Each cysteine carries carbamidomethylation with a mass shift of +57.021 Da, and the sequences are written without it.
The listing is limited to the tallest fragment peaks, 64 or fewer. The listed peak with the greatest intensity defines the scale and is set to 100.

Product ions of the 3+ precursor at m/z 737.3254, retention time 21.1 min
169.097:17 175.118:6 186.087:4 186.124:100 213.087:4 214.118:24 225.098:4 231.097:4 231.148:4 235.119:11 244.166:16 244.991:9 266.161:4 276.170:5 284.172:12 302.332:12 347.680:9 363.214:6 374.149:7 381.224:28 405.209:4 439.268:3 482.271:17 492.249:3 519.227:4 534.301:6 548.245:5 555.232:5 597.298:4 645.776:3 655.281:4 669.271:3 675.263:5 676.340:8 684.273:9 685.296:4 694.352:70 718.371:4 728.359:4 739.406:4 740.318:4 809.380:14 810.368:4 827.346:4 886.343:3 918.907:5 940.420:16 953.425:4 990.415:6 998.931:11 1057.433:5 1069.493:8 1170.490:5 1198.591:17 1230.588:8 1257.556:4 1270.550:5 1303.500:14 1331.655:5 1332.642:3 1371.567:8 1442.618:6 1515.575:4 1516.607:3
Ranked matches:
1. NVCGLSHANSTEMDPDTPHK - 0.99
Modifications: only the fixed ones; Precursor error: +0.7 ppm; Observed mass: 2208.954 Da
Explained peaks: 284.172 [y2], 381.224 [y3], 482.271 [y4], 597.298 [y5], 694.352 [y6], 347.680 [y6(2+)], 809.380 [y7], 940.420 [y8], 1442.618 [y13], 918.907 [y17(2+)], 998.931 [y18(2+)], 214.118 [b2], 374.149 [b3], 953.425 [b9], 1270.550 [b12], 1516.607 [b14], 266.161 [y2-H2O], 363.214 [y3-H2O], 676.340 [y6-H2O], 990.415 [y18-NH3(2+)], 186.124 [a2], 186.087 [internal-AN], 213.087 [internal-DP], 225.098 [internal-SH], 231.097 [internal-TE], 235.119 [internal-PH], 548.245 [internal-PDTPH]

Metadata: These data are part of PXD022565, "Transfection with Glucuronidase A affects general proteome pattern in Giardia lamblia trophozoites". The sample was taken from Giardia duodenalis assemblage B. Recorded for this sample: strain: WBC6; material: trophozoites; genotype: wild type (untransfected); medium: modified TYI-S-33. The protease here was trypsin. Fragment spectra were generated by HCD and measured on Q Exactive HF.